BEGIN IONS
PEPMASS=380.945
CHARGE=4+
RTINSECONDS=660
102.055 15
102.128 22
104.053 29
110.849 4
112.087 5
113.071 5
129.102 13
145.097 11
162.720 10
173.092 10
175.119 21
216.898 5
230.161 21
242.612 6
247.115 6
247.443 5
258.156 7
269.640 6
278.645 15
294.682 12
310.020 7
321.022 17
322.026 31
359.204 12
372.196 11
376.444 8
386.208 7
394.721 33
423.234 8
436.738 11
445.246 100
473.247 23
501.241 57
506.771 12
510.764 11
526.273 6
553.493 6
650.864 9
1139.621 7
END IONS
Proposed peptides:
1. TRNEMTAEEKRR (0.99)
Modified residues: none
Theoretical neutral mass: 1519.7525 Da
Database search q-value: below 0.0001
From protein: FACT complex subunit SPT16 (SUPT16H, Q9Y5B9)
Residues: 464-475
Precursor neutral mass: 1519.751 Da
Residues the ladder does not order: T1-R2, K10-R11
Fragment assignments:
- y1+, 175.119
- y3++, 230.161
- y4++, 294.682
- y5++, 359.204
- y6++, 394.721
- y7++, 445.246
- y8++, 510.764
- b2+, 258.156
- b3+, 372.196
- b4+, 501.241
- y6-NH3++, 386.208
- b4-NH3++, 242.612
- a4+, 473.247
- prec-H2O++++, 376.444
- int. TA-CO, 145.097
- int. TA, 173.092
- imm. E, 102.055
- imm. M, 104.053
- imm. R-NH3, 112.087

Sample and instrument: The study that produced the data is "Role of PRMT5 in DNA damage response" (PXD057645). Sample organism: Homo sapiens. Enzyme used for proteolysis: trypsin. Fragmentation was carried out by HCD, with Orbitrap Exploris 240 as the instrument.